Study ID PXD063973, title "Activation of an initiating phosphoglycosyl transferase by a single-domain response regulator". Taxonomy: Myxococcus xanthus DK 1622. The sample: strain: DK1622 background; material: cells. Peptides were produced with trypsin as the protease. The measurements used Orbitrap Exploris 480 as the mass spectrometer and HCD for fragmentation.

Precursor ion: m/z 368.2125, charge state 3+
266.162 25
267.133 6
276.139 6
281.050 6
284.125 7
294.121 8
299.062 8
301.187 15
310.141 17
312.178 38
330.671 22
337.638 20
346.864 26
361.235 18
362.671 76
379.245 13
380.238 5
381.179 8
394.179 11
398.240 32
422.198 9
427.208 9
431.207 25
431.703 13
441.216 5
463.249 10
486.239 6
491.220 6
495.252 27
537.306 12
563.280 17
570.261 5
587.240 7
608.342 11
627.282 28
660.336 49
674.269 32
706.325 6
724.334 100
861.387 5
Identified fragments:
y4	398.240
y3	301.187
b5	537.306
b6	608.342
Top hit: KVPPDAPPPGK (confidence 90%)
Formula: C51H83N13O14; Theoretical neutral mass: 1101.6182 Da; Mass error: -2.3 ppm; Matched intensity: 9%; Backbone bonds with an ion: 4 of 10; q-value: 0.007; Protein match: Heat shock protein 70 family protein (MXAN_5323, Q1D1K0); Species: Myxococcus xanthus; Precursor neutral mass: 1101.616 Da; Order not shown by the fragments: K1-D5, P9-K11
Probably co-isolated: IKHPGEM(+15.99)FK/3 at m/z 368.20, with b3 379.245, y3 441.216, y4 570.261, y5 627.282, y6 724.334, y7 861.387